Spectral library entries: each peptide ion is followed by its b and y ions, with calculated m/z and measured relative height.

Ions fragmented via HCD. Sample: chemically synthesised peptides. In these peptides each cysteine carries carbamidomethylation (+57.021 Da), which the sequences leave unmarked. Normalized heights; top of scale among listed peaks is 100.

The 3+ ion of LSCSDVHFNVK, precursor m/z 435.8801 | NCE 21
147.113 3 y1+
201.123 12 b2+
322.679 3 y5++
360.224 2 y3+
372.214 13 y6++
429.727 1 y7++
473.243 9 y8++
507.293 5 y4+
553.258 56 y9++
563.213 3 b5+
596.774 100 y10++
644.352 5 y5+
743.420 2 y6+
858.447 2 y7+
945.479 5 y8+

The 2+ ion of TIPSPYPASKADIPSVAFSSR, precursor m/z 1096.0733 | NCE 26
215.139 2 b2+
496.251 1 y4+
567.289 2 y5+
659.340 1 b6+
766.907 9 y15++
850.442 9 y8+
896.965 18 y17++
940.481 2 y18++
963.526 8 y9+
989.007 100 y19++
1045.549 1 y20++
1078.553 3 y10+
1149.590 5 y11+
1228.621 4 b12+
1277.685 2 y12+
1341.705 2 b13+
1364.717 3 y13+
1532.807 10 y15+
1792.923 2 y17+
1977.008 1 y19+

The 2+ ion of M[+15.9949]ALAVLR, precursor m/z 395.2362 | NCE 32
175.119 35 y1+
219.080 29 b2+
288.203 20 y2+
332.164 17 b3+
387.271 26 y3+
458.309 100 y4+
571.393 75 y5+
642.430 30 y6+

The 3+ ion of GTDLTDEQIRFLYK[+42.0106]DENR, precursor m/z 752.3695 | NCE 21
159.076 7 b2+
274.103 16 b3+
289.162 1 y2+
387.187 11 b4+
418.204 3 y3+
433.704 3 y6++
488.235 8 b5+
533.231 5 y4+
565.278 4 b10++
603.262 2 b6+
638.812 5 b11++
641.831 15 y9++
695.354 6 b12++
698.373 7 y10++
703.337 8 y5+
762.402 7 y11++
776.886 2 b13++
826.923 13 y12++
861.938 1 b14++
866.400 16 y6+
884.437 44 y13++
934.961 100 y14++
973.447 2 b9+
991.503 21 y15++
1049.016 40 y16++
1126.553 3 y8+

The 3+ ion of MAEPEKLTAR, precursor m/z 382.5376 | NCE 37
175.119 67 y1+
203.085 17 b2+
246.156 21 y2+
294.695 6 y5++
332.127 6 b3+
347.204 82 y3+
359.216 2 y6++
407.743 34 y7++
460.288 100 y4+
472.264 2 y8++
588.383 93 y5+
717.425 63 y6+
814.478 50 y7+

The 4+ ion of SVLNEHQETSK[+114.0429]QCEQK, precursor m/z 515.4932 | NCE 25
147.113 2 y1+
187.108 14 b2+
275.171 2 y2+
467.724 1 y6++
511.240 3 y7++
549.246 2 y12+++
561.764 2 y8++
564.245 4 y4+
587.260 15 y13+++
624.955 100 y14+++
657.978 3 y15+++
680.336 2 b6+
690.315 1 y10++
692.303 5 y5+
758.844 3 y11++
823.365 3 y12++
880.387 4 y13++

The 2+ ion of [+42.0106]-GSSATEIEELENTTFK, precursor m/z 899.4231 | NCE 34
147.113 46 y1+
187.071 19 b2+
274.103 59 b3+
294.181 63 y2+
345.140 100 b4+
395.229 52 y3+
446.188 62 b5+
496.277 51 y4+
575.231 39 b6+
610.320 76 y5+
688.315 31 b7+
739.362 68 y6+
817.357 12 b8+
852.446 53 y7+
946.400 9 b9+
981.489 47 y8+
1059.484 5 b10+
1110.531 89 y9+
1223.615 65 y10+
1352.658 29 y11+
1453.706 23 y12+

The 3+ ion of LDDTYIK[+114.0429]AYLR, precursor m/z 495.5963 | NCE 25
175.119 11 y1+
229.118 22 b2+
288.203 15 y2+
344.145 8 b3+
382.724 67 y5++
439.266 30 y6++
445.193 10 b4+
451.266 43 y3+
482.243 5 b7++
520.798 23 y7++
522.303 100 y4+
571.322 14 y8++
608.256 33 b5+
628.835 33 y9++
686.349 65 y10++
721.340 14 b6+
764.441 49 y5+
877.525 17 y6+
1034.515 1 b8+
1040.589 6 y7+

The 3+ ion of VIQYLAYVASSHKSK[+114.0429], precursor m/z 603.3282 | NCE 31
213.160 63 b2+
261.156 21 y1+
341.218 38 b3+
348.188 55 y2+
394.206 9 y6++
429.725 5 y7++
476.283 27 y3+
479.259 13 y8++
560.791 38 y9++
596.309 65 y10++
613.342 20 y4+
652.852 46 y11++
700.374 25 y5+
734.383 88 y12++
787.406 53 y6+
798.412 63 y13++
854.954 8 y14++
858.443 100 y7+
957.511 50 y8+
1120.575 39 y9+
1191.612 30 y10+
1304.696 12 y11+

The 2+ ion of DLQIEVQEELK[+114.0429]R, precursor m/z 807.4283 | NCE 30
175.119 16 y1+
229.118 32 b2+
357.177 67 b3+
417.257 20 y2+
470.261 18 b4+
530.341 10 y3+
599.304 13 b5+
659.383 17 y4+
693.373 5 y10++
698.372 6 b6+
788.426 32 y5+
916.485 66 y6+
1015.553 68 y7+
1144.596 100 y8+
1257.680 43 y9+
1385.738 6 y10+

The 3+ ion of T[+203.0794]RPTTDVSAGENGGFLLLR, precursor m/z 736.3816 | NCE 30
175.119 55 y1+
288.203 20 y2+
401.287 21 y3+
514.371 22 y4+
718.461 52 y6+
775.482 86 y7+
873.955 17 y17++
889.525 96 y8+
1075.589 100 y10+
1132.548 20 b9+
1146.627 25 y11+
1233.659 49 y12+
1332.727 23 y13+

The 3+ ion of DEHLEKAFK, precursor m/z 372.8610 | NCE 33
147.113 92 y1+
183.113 10 y3++
245.077 8 b2+
247.160 6 y4++
294.181 72 y2+
311.682 2 y5++
365.218 75 y3+
368.224 10 y6++
376.682 2 b6++
382.136 100 b3+
412.201 4 b7++
436.753 32 y7++
485.735 1 b8++
493.313 21 y4+
495.220 24 b4+
501.274 3 y8++
622.356 19 y5+
624.262 15 b5+
735.440 15 y6+
752.357 3 b6+
823.394 2 b7+

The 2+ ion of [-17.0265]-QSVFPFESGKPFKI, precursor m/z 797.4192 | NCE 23
260.197 7 y2+
298.140 7 b3+
407.265 2 y3+
445.208 19 b4+
504.318 26 y4+
542.261 4 b5+
575.319 100 y10++
632.413 2 y5+
648.853 27 y11++
689.329 4 b6+
689.434 5 y6+
698.387 2 y12++
776.466 20 y7+
818.372 6 b7+
905.509 10 y8+
1052.578 7 y9+
1149.630 56 y10+
1296.699 1 y11+
1334.642 2 b12+

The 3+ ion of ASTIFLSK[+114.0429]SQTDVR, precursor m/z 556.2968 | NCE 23
159.076 13 b2+
175.119 4 y1+
260.124 5 b3+
274.187 17 y2+
373.208 5 b4+
389.214 3 y3+
474.249 9 y7++
490.262 16 y4+
517.765 30 y8++
574.307 29 y9++
618.321 8 y5+
639.838 6 b11++
647.841 100 y10++
704.383 37 y11++
705.353 18 y6+
754.907 37 y12++
798.423 15 y13++
1034.522 7 y8+